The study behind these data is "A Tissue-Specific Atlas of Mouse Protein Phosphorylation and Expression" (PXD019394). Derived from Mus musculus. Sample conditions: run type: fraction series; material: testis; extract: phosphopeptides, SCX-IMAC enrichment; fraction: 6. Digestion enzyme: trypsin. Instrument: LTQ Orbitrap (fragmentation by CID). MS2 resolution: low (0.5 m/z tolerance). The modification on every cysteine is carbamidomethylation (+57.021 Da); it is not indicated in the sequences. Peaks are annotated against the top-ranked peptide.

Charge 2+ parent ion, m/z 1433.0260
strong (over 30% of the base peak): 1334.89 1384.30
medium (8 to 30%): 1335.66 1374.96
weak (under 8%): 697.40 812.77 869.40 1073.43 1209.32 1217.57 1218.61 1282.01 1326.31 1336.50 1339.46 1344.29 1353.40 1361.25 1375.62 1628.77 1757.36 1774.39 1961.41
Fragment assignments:
mz,ion
697.40,y5
1218.61,y19^2
869.40,b9
1217.57,b12
1384.30,parent-H3PO4^2
Ranked matches:
  GLMAGGRPEGQYS[Phospho]EDEDT[Phospho]DTEEYR (toss-up, 60%)
  GLMAGGRPEGQYS[Phospho]EDEDTDT[Phospho]EEYR (long shot, 10%)
  GLMAGGRPEGQYS[Phospho]EDEDTDTEEY[Phospho]R (long shot, 10%)